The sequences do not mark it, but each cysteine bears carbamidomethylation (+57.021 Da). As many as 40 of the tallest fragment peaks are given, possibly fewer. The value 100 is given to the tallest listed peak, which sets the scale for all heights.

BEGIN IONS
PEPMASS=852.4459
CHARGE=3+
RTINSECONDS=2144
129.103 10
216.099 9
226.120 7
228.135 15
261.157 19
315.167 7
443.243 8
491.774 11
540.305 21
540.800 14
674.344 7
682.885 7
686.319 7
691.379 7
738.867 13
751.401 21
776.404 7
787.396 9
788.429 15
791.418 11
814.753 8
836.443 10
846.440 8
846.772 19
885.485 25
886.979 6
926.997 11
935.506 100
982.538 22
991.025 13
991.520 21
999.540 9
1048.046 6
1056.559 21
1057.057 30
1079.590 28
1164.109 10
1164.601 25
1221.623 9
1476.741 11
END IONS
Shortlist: {"INSQ(deam)NQPTGIHREPPPPPFSVNK": "50%", "INSQN(deam)QPTGIHREPPPPPFSVNK": "40%"}
Localization is not certain.
Protein match: Inositol polyphosphate 5-phosphatase OCRL (OCRL, Q01968)
Protein's organism: Homo sapiens
Interpreted peaks (best match):
935.506 y17²⁺
1057.057 y19²⁺+i
1079.590 y10
885.485 y8
1164.601 y21²⁺
982.538 y9
751.401 y13²⁺
1056.559 y19²⁺
540.305 y10²⁺
991.520 y18-NH3²⁺+i
261.157 y2
846.772 p-NH3³⁺
788.429 y7
228.135 b2
991.025 y18-NH3²⁺
738.867 b13²⁺
491.774 y9²⁺
926.997 y17-NH3²⁺
129.103 y1-H2O
999.540 y18²⁺
1221.623 y22²⁺
787.396 b14²⁺
443.243 y8²⁺
846.440 p-H2O³⁺
674.344 b12²⁺
686.319 b6
226.120 internal QP
315.167 b3
691.379 y6
1048.046 y19-NH3²⁺
886.979 y16²⁺

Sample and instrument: Species of origin: Homo sapiens. Protein digestion was performed with trypsin. For these spectra the fragmentation method was HCD.